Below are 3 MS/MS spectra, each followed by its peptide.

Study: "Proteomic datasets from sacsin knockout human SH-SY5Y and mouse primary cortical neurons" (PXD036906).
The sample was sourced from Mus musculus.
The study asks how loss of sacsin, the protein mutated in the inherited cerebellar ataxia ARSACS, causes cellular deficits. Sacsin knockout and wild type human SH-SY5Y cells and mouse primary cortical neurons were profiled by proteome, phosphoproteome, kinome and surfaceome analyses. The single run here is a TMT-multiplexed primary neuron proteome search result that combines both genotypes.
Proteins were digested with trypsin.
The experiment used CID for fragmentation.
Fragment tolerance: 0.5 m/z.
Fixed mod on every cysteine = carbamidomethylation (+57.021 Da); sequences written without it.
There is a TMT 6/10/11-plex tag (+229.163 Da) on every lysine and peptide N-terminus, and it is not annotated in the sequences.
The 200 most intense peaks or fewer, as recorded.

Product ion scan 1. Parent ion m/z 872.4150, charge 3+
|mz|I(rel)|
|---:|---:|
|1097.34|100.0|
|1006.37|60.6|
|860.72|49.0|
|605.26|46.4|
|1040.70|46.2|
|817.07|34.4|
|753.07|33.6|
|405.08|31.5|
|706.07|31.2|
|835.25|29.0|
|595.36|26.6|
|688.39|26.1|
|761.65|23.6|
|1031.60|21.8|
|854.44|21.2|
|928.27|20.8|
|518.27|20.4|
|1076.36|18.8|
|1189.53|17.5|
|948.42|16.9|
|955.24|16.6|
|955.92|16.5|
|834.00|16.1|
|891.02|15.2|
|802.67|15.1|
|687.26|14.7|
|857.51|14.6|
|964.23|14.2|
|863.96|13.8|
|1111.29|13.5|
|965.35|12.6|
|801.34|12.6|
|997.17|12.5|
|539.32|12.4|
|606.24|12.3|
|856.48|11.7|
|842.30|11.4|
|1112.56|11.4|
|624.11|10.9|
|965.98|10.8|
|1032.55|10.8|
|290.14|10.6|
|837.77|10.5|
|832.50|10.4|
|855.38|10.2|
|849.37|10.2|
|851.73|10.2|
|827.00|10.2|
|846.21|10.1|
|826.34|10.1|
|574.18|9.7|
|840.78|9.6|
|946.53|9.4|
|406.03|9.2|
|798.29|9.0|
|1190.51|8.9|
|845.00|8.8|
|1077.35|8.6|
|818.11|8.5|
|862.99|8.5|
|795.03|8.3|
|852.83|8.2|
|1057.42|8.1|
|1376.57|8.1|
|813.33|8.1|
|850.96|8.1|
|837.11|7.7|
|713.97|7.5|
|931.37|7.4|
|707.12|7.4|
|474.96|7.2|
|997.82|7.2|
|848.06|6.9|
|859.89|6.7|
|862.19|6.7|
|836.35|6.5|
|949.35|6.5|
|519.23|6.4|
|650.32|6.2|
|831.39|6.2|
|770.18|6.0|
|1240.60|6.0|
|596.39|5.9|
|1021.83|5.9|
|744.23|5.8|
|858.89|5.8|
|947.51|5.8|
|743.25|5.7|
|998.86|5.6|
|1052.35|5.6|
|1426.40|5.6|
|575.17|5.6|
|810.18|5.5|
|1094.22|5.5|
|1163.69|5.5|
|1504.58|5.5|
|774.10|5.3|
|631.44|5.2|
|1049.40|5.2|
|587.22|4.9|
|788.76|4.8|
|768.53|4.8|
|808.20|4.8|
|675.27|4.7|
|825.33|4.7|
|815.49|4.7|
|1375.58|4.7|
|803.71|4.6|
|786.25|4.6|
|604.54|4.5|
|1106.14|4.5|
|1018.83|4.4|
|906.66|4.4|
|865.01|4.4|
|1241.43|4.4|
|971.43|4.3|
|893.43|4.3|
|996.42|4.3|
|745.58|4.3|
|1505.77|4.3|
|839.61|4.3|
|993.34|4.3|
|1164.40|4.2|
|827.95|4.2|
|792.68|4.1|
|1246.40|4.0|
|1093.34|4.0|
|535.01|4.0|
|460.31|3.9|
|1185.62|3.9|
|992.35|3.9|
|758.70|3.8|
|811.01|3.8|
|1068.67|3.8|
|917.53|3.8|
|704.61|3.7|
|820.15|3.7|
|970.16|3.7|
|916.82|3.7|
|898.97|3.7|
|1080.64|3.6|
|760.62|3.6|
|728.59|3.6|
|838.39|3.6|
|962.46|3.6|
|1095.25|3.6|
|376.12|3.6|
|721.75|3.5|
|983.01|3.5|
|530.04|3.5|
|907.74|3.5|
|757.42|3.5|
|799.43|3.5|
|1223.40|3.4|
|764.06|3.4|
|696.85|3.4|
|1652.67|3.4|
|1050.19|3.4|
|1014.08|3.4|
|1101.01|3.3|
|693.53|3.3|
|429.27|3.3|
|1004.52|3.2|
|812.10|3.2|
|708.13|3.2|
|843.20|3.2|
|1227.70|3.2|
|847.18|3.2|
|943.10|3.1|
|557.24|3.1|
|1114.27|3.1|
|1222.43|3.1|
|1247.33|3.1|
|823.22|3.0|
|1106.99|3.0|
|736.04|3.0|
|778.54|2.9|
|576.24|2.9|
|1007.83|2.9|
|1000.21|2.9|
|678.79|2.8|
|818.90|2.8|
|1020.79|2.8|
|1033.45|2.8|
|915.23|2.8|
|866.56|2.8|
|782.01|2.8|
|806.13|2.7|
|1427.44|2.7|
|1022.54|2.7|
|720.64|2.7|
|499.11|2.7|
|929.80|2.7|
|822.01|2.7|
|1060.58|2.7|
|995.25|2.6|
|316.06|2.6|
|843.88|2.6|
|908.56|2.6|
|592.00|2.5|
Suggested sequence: NTEINFQLGEEFEETSIDDR (prob. 0.99)
Fragment ions:
b15(2+)	1006.37
y5	605.26
b16-18(2+)	1040.70
b11(2+)	753.07
y3	405.08
y6	706.07
y7	835.25
b10(2+)	688.39
y4	518.27
b7	1076.36
b8	1189.53
b6	948.42
y16-18(2+) or b14(2+)	955.92
b13(2+)	891.02
b4	687.26
y8	964.23
y9	1111.29
b5	801.34
y5 isotope	606.24
y2	290.14
b12(2+)	826.34
b3	574.18
b14-18(2+)	946.53
y3 isotope	406.03
b8 isotope	1190.51
b7 isotope	1077.35
y6 isotope	707.12
y7 isotope	836.35
b6 isotope	949.35
y4 isotope	519.23
b11	1504.58
y5-18	587.22
b10	1375.58
b11 isotope	1505.77
y9-18	1093.34

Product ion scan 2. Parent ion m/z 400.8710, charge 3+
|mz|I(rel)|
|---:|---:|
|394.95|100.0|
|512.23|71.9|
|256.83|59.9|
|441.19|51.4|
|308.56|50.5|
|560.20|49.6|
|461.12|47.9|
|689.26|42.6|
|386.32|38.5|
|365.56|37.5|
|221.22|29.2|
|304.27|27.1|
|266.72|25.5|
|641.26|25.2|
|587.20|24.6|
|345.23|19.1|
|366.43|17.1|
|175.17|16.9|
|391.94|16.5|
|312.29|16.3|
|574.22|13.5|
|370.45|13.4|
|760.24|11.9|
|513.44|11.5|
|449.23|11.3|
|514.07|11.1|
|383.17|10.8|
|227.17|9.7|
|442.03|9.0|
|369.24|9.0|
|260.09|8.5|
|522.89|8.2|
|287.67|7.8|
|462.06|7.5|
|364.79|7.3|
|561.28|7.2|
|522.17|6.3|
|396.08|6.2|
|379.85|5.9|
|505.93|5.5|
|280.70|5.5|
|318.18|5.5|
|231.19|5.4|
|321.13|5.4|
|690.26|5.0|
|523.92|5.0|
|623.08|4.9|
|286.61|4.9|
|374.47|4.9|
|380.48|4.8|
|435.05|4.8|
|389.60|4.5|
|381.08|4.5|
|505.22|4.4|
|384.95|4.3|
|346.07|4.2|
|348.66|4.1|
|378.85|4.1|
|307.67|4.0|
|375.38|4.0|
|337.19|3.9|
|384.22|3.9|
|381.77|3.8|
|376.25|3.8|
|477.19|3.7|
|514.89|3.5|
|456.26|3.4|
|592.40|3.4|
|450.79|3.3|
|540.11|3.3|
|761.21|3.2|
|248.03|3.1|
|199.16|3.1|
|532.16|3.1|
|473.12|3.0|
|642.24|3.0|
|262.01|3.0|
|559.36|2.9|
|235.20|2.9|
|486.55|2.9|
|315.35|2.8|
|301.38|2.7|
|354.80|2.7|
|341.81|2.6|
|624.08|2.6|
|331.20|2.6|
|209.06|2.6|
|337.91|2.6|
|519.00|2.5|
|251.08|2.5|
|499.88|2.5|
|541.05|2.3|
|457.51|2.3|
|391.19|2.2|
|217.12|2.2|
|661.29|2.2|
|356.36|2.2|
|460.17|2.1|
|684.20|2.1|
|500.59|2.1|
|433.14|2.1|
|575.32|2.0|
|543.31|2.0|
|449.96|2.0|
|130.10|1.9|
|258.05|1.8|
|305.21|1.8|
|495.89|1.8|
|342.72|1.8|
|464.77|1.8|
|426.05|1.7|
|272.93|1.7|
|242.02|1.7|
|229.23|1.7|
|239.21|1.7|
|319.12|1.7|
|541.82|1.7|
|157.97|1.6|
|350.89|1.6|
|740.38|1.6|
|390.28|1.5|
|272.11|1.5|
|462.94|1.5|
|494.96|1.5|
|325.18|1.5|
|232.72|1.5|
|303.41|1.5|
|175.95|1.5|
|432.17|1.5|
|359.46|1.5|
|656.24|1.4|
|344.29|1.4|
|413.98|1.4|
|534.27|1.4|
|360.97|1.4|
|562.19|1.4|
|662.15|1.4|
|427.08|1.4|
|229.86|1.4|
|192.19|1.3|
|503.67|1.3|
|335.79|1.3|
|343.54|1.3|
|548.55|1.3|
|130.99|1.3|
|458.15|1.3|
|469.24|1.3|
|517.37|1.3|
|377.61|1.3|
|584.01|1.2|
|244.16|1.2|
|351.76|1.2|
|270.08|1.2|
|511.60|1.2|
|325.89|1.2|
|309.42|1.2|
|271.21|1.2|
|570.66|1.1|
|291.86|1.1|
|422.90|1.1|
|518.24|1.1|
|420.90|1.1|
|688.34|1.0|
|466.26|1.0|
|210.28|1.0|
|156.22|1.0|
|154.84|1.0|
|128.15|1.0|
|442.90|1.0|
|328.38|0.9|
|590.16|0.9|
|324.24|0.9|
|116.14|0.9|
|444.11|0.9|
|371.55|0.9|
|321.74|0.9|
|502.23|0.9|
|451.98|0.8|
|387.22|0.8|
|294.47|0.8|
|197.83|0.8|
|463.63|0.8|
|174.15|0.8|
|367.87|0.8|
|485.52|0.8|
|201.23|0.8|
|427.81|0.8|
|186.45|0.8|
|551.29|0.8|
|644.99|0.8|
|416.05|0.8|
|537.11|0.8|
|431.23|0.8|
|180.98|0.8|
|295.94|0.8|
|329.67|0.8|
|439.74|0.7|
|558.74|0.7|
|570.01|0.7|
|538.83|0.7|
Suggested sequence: ACVEAHER (prob. 0.99)
Fragment ions:
precursor-18(3+)	394.95
y4	512.23
y4(2+)	256.83
y3	441.19
b3	560.20
b2	461.12
b4	689.26
y3(2+)	221.22
y2	304.27
y5	641.26
b4(2+)	345.23
y1	175.17
y5-18(2+)	312.29
y6(2+)	370.45
b5	760.24
b6(2+)	449.23
b7(2+)	514.07
y3 isotope	442.03
b2 isotope	462.06
b3 isotope	561.28
b4 isotope	690.26
b5 isotope	761.21
y5 isotope	642.24

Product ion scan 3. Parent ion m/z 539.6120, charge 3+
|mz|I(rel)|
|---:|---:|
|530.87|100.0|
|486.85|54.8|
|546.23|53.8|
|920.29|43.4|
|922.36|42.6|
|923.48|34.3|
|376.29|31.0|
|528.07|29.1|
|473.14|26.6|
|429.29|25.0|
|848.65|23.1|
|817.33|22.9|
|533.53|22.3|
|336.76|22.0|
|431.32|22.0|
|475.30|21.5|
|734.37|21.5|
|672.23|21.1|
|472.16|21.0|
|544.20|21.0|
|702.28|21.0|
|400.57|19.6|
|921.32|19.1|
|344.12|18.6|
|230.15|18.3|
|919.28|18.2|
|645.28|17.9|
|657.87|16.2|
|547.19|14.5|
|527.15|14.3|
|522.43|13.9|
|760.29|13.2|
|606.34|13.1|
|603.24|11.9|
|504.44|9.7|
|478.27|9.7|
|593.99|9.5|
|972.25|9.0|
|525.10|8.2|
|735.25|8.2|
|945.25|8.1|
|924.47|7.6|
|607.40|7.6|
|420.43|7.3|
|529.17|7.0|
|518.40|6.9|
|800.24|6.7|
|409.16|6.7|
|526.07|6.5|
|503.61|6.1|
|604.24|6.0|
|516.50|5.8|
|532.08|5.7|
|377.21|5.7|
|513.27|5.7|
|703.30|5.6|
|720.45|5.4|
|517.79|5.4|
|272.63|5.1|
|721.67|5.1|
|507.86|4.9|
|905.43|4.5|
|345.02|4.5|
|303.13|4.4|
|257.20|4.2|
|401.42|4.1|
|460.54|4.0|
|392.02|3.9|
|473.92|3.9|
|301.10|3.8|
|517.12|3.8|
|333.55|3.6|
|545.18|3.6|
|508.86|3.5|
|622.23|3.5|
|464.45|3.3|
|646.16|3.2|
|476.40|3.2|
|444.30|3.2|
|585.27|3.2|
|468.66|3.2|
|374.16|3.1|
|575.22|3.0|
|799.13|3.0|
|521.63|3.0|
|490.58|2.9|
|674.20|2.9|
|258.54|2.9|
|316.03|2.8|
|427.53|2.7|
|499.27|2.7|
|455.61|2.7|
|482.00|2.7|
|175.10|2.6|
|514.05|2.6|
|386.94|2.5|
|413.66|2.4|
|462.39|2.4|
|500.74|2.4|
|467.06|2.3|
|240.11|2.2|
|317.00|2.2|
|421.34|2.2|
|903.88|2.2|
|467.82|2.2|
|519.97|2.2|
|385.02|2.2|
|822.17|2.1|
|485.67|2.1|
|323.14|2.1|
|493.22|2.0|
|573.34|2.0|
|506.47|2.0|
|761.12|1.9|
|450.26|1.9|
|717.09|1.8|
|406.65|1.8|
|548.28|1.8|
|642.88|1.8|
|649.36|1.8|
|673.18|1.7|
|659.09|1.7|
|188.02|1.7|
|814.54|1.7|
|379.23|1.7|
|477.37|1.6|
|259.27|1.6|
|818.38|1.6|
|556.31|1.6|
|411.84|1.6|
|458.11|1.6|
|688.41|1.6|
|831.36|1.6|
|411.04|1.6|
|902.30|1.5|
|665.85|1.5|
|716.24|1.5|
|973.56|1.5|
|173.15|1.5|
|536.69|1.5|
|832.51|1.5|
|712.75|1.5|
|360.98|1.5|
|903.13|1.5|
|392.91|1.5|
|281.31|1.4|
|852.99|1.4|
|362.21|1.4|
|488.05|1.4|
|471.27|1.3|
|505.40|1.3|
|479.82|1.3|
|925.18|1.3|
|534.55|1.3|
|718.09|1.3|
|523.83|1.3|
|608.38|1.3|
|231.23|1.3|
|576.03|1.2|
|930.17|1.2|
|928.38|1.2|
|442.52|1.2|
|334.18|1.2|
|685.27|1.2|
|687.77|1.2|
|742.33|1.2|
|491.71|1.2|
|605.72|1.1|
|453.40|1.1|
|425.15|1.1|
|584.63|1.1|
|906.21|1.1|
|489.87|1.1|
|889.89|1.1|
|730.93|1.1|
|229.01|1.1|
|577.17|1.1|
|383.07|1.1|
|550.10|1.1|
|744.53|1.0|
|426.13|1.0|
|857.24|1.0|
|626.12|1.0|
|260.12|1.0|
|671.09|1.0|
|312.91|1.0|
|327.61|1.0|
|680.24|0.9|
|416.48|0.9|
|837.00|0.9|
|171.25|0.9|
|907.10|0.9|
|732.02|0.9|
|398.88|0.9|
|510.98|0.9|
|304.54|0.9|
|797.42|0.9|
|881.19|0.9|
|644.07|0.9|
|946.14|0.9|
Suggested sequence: NSLQQGDVDGAQR (prob. 0.99)
Fragment ions:
b7(2+)	486.85
y5	546.23
y9(2+)	473.14
b6(2+)	429.29
y8	817.33
y4 or b2	431.32
b4	672.23
b3	544.20
b1	344.12
y6	645.28
b11(2+)	657.87
y5 isotope	547.19
b8-18(2+) or b3-17	527.15
y7	760.29
y11(2+) or b9(2+)	593.99
b7	972.25
y9	945.25
y2	303.13
b3 isotope	545.18
y6 isotope	646.16
y3	374.16
y1	175.10
y7 isotope	761.12
b4 isotope	673.18
y8 isotope	818.38
y9 isotope	946.14